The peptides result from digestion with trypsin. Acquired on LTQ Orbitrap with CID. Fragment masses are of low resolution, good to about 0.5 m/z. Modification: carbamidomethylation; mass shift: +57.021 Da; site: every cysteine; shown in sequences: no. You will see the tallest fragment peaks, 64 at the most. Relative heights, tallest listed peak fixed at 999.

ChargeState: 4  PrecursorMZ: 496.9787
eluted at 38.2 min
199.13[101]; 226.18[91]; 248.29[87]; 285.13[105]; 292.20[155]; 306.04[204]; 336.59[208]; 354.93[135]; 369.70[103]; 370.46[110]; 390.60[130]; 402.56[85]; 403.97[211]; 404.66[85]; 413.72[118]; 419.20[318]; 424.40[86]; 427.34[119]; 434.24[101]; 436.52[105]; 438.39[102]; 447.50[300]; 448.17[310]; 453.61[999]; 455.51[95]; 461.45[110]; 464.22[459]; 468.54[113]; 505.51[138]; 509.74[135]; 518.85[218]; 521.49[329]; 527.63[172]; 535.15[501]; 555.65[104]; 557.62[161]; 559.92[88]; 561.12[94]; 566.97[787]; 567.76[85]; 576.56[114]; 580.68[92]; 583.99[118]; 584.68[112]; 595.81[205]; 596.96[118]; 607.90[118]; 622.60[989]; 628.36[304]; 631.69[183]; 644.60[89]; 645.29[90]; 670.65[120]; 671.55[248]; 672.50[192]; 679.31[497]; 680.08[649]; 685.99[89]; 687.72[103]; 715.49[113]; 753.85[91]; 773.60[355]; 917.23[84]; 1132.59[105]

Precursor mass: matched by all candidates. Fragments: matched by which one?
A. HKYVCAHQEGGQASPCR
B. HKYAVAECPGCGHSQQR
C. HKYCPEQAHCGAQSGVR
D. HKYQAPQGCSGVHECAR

Answer D: HKYQAPQGCSGVHECAR.

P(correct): 99%
What each peak is: 453.61 y12+++, 566.97 y10++, 535.15 y4, 679.31 y12++, 628.36 b5, 427.34 b7++, 607.90 b11++, 1132.59 y10, 248.29 b2-H2O